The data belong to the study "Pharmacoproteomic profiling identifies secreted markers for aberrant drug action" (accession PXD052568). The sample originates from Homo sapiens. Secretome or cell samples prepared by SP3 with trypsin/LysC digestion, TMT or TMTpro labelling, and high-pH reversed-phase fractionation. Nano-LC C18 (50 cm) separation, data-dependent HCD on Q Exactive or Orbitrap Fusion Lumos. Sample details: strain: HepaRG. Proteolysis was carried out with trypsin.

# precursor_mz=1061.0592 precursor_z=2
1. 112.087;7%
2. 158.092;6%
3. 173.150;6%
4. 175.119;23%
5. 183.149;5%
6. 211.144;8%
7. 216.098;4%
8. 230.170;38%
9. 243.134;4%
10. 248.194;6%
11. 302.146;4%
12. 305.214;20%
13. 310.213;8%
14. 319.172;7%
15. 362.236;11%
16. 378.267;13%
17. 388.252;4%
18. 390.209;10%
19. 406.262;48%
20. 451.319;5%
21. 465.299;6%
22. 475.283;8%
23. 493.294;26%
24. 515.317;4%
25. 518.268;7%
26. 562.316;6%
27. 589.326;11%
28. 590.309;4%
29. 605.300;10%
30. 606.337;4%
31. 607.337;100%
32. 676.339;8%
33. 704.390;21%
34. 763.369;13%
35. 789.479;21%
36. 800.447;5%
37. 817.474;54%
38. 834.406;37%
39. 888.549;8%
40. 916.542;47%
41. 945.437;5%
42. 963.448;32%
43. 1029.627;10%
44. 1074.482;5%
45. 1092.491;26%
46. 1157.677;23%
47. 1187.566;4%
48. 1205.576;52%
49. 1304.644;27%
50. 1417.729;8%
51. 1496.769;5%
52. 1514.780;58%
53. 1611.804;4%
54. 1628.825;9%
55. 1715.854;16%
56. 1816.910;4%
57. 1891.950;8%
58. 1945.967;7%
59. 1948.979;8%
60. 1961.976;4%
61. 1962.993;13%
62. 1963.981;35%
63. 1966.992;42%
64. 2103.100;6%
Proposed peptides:
* (+304.21)-TSNPLVLEEASASQAGSR 99%
Modified residues: a TMTpro tag on the N-terminus
Molecular formula: C82[13C]7H150N24[15N]2O33
Precursor mass error: +0.2 ppm
Intensity explained: 78%
Protein: ATP-binding cassette sub-family F member 3 (ABCF3, Q9NUQ8)
Order taken from the database: G16-S17
Fragment annotation: immonium R-NH3 at 112.087, y1-NH3+ at 158.092, y1+ at 175.119, int PL-CO at 183.149, int PL at 211.144, int SQ at 216.098, int LE at 243.134, y3-NH3+ at 302.146, cleaved tag at 305.214, int PLV at 310.213, y3+ at 319.172, a1+ at 378.267, y4+ at 390.209, b1+ at 406.262, a2+ at 465.299, b2-H2O+ at 475.283, b2+ at 493.294, y5+ at 518.268, b3-H2O+ at 589.326, b3-NH3+ at 590.309, y6+ at 605.300, b3+ at 607.337, y7+ at 676.339, b4+ at 704.390, y8+ at 763.369, a5+ at 789.479, b5-NH3+ at 800.447, b5+ at 817.474, y9+ at 834.406, a6+ at 888.549, b6+ at 916.542, y10-H2O+ at 945.437, y10+ at 963.448, b7+ at 1029.627, y11-H2O+ at 1074.482, y11+ at 1092.491, y12-H2O+ at 1187.566, y12+ at 1205.576, y13+ at 1304.644, y14+ at 1417.729, y15-H2O+ at 1496.769, y15+ at 1514.780, y16-NH3+ at 1611.804, y16+ at 1628.825, y17+ at 1715.854